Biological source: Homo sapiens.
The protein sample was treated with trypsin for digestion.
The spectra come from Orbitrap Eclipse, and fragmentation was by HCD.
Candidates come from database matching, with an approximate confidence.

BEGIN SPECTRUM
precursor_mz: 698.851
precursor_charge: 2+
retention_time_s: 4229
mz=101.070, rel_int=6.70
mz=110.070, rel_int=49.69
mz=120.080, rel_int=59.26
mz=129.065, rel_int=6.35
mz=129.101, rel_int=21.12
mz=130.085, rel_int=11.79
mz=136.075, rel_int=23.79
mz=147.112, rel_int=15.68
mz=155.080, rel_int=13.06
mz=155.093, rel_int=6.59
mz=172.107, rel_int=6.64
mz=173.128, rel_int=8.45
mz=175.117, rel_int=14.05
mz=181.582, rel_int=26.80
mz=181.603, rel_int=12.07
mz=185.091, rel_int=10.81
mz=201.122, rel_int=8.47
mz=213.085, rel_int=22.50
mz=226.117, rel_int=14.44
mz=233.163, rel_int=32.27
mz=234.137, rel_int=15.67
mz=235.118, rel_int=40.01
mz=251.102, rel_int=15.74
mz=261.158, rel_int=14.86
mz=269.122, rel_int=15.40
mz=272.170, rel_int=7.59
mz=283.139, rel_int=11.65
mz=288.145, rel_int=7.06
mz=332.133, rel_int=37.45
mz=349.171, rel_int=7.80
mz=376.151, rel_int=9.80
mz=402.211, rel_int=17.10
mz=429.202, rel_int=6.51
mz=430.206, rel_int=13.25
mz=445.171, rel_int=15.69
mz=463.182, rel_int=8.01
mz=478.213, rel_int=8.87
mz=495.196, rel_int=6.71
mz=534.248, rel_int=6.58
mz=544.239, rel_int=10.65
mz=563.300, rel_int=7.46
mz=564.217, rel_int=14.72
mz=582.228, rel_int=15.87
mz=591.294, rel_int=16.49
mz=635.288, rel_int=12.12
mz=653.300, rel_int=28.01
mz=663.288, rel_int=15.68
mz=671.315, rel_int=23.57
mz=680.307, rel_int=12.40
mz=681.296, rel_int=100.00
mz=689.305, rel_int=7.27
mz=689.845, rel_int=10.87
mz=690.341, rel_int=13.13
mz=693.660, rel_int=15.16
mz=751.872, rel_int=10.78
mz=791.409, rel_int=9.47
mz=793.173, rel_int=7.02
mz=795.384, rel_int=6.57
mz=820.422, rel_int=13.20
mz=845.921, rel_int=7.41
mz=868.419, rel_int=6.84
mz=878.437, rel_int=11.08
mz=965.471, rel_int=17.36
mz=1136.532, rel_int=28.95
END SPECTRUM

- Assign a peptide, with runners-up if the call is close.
  LFGNSSTVLEDSK, probability 99%

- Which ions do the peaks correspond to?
  m/z 120.080: imm(F)
m/z 129.101: y1-H2O+
m/z 130.085: y1-NH3+
m/z 147.112: y1+
m/z 233.163: a2+
m/z 261.158: b2+
m/z 349.171: y3+
m/z 478.213: y4+
m/z 591.294: y5+
m/z 689.845: p-H2O++
m/z 690.341: p-H2O++ isotope
m/z 791.409: y7+
m/z 878.437: y8+
m/z 965.471: y9+
m/z 1136.532: y11+

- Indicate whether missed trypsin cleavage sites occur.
  None present.

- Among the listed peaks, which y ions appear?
  y1, y3, y4, y5, y7, y8, y9 and y11.

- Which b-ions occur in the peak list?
  b2.